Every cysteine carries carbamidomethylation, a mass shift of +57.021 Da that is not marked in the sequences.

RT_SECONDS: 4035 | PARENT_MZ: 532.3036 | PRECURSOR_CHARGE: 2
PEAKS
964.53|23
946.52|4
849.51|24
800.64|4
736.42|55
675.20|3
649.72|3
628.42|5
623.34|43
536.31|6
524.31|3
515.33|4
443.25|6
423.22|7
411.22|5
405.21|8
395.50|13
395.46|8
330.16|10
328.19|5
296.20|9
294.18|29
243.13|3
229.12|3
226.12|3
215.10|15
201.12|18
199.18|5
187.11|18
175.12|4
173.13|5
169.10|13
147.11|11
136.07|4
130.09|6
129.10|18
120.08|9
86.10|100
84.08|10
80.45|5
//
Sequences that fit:
- VDILSLEFK | high
Modifications: none
Precursor error: -3.3 ppm
Matched intensity: 83%
Fragment annotation:
ion	m/z
immonium L/I	86.10
y6	736.42
y5	623.34
y2	294.18
y7	849.51
y8	964.53
y1-H2O	129.10
a2	187.11
internal LS	201.12
b2	215.10
y1	147.11
immonium K-NH3	84.08
internal SLE	330.16
immonium F	120.08
y3-H2O	405.21
y3	423.22
y1-NH3	130.09
y4	536.31
internal LSLE	443.25
internal LS-CO	173.13
b3	328.19
y8-H2O	946.52
internal LE	243.13
internal DI	229.12

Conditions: Sample origin: Schistosoma mansoni. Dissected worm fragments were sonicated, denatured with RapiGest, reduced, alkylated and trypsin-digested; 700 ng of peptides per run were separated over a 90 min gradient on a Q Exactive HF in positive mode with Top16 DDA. Conditions of this sample: material: esophageal fragment of adult worm; time: adult, 45 days after mouse infection. The proteins had been digested by trypsin. What were the spectra measured on? Q Exactive HF.